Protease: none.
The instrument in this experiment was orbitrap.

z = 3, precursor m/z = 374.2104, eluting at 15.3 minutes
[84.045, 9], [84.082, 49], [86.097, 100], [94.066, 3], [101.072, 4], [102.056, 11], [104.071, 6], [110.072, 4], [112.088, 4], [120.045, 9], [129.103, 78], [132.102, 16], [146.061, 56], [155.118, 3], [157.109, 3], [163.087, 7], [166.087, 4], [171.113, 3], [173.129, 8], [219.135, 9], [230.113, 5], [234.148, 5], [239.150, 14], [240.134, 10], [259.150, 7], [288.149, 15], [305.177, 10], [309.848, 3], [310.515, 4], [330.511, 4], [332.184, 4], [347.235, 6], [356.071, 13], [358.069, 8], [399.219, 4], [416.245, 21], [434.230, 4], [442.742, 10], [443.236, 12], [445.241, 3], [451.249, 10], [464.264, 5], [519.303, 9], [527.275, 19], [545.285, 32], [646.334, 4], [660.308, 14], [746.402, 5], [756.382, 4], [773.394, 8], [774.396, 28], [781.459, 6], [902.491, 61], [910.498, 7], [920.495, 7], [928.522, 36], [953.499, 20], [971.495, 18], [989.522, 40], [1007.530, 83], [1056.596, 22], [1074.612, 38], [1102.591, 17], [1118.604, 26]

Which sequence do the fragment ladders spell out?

In neutral form, the 3+ precursor at m/z 374.2104 has a mass of 1119.609 Da.

b series, read from the N-terminus, starting from a proton (1.007):
b2 288.149: +287.142 = perhaps M + R, or T + W (order unknown)
b3 416.245: +128.096 = K
b4 545.285: +129.040 = E
b5 646.334: +101.049 = T
b6 774.396: +128.062 = Q
b7 902.491: +128.095 = K
b8 989.522: +87.031 = S
Interval from the last b ion to the full peptide (MH+ less H2O): 113.08 = L/I

Together the steps give [287.142 Da]KETQKSL, with each open stretch written as its mass. Any L could be I.

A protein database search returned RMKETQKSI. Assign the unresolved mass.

Gap 287.142 -> RM (287.142)
The peptide's calculated mass is 1119.607 Da.

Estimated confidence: almost certain
Fragment ions: immonium L/I at 86.097, b7 at 902.491, immonium K-17 at 84.082, b8 at 989.522, b4 at 545.285, b6 at 774.396, b3 at 416.245, b4-18 at 527.275, y1 at 132.102, b2 at 288.149, b7-17^2 at 443.236, immonium E at 102.056, b7-18^2 at 442.742, y2 at 219.135, immonium E-18 at 84.045, a6 at 746.402, b5 at 646.334, immonium Q at 101.072, immonium R-17 at 112.088, b6-18 at 756.382, b3-17 at 399.219, int. TQKS at 445.241